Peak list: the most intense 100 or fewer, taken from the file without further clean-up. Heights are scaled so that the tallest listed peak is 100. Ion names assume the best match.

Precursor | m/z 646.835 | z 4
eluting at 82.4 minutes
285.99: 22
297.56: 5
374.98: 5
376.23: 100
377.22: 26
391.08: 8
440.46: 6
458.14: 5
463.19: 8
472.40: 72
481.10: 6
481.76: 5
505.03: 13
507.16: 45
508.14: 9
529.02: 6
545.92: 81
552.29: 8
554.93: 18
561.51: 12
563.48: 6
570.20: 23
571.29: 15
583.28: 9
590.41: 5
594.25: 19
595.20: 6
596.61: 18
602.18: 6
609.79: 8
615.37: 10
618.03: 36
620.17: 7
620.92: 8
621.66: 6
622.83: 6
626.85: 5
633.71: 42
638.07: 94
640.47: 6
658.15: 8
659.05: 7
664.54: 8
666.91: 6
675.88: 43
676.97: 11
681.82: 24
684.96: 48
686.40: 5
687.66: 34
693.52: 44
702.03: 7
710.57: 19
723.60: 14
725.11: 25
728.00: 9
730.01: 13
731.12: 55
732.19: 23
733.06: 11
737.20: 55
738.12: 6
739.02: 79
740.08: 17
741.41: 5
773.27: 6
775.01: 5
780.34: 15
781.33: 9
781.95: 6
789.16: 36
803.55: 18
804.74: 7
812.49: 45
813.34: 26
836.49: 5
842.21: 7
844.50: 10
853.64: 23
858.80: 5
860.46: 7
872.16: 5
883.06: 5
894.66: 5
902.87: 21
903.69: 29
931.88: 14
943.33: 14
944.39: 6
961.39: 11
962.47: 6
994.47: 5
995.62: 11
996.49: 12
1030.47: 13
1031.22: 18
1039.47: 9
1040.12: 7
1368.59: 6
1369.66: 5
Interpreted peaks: 376.23 y1, 507.16 y2, 594.25 y3, 780.34 y5, 505.03 y7 2+, 561.51 y8 2+, 618.03 y9 2+, 710.57 y11 2+, 739.02 y12 2+, 812.49 y13 2+, 472.40 b2, 773.27 b5, 860.46 b6, 961.39 b7, 554.93 b8 2+, 675.88 b11 2+, 789.16 b13 2+, 853.64 b14 2+, 902.87 b15 2+, 931.88 b16 2+, 996.49 b17 2+, 1039.47 b18 2+, 730.01 y12-H2O 2+, 803.55 y13-H2O 2+, 943.33 b7-H2O, 844.50 b14-H2O 2+, 1030.47 b18-H2O 2+, 723.60 b12-H2O 2+ or y4, 377.22 y1 M+1, 508.14 y2 M+1, 595.20 y3 M+1, 781.33 y5 M+1, 944.39 b7-H2O M+1, 962.47 b7 M+1
Interpretation: [TMT6plex]-ELGEDSTFGNALIEVGESMK[TMT6plex], probability 0.99
Intensity explained: 44%; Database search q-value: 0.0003; Measured neutral mass: 2583.311 Da; Residues whose order the peaks leave open: E1-L2, G3-D5, N10-A11

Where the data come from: The sample analysed here came from Homo sapiens. The sample: material: nuclear lysate; extract: streptavidin enrichment of biotin-tagged chromatin proteins. Digestion enzyme: trypsin. Recorded with CID fragmentation (instrument: LTQ Orbitrap). Fragment m/z values are accurate only to about 0.5.